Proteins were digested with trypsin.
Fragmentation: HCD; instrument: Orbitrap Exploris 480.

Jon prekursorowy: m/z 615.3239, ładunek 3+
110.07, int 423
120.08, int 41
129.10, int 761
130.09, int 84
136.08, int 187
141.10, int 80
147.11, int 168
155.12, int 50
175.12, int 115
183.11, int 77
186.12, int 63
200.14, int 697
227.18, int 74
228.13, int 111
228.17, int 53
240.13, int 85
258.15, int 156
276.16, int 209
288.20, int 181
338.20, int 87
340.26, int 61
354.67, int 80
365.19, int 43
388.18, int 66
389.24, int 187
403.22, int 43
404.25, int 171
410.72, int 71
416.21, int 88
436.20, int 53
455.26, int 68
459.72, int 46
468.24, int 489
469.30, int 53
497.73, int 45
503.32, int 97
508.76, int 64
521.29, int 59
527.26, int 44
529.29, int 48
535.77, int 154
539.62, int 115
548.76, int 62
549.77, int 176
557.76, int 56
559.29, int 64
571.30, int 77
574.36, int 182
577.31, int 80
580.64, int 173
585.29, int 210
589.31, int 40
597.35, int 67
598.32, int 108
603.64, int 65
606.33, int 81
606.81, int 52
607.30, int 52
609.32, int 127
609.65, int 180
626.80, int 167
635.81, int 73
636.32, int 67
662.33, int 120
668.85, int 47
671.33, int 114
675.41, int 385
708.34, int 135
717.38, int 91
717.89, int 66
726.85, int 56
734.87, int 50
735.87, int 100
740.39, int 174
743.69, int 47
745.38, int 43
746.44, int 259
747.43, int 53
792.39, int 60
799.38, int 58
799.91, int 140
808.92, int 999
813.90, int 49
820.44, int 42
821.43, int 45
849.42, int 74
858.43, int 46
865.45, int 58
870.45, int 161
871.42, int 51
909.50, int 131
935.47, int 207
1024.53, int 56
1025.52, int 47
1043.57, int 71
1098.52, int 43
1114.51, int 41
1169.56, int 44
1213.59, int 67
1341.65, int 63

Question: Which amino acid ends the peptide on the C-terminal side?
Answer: Lysine (K)

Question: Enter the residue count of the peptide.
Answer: Length: 16 residues.

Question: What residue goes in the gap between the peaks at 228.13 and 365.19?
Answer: Taking the difference yields 137.06, in agreement with histidine (H), residue mass 137.06.

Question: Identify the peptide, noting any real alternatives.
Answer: NIHRLGEDYATAVKEK
Confidence: 90%

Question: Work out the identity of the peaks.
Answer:
- imm H, 110.07
- y1-H2O, 129.10
- y1-NH3, 130.09
- imm Y, 136.08
- y1, 147.11
- a2, 200.14
- b2, 228.13
- int. VK, 228.17
- y2-H2O, 258.15
- y2, 276.16
- y6 2+, 338.20
- b3, 365.19
- y3, 404.25
- b7 2+, 410.72
- y8 2+, 455.26
- b8-NH3 2+, 459.72
- b8 2+, 468.24
- y4, 503.32
- b4, 521.29
- y14 3+, 539.62
- b9 2+, 549.77
- y5, 574.36
- b10 2+, 585.29
- precursor-H2O 3+, 609.32
- precursor-NH3 3+, 609.65
- b11-H2O 2+, 626.80
- b11 2+, 635.81
- b12-H2O 2+, 662.33
- b12 2+, 671.33
- y6, 675.41
- y13 2+, 740.39
- y7, 746.44
- y14-H2O 2+, 799.91
- y14 2+, 808.92
- b7, 820.44
- b15 2+, 849.42
- y15 2+, 865.45
- y8, 909.50
- b8, 935.47
- y9, 1024.53
- b9, 1098.52
- b10, 1169.56
- b12, 1341.65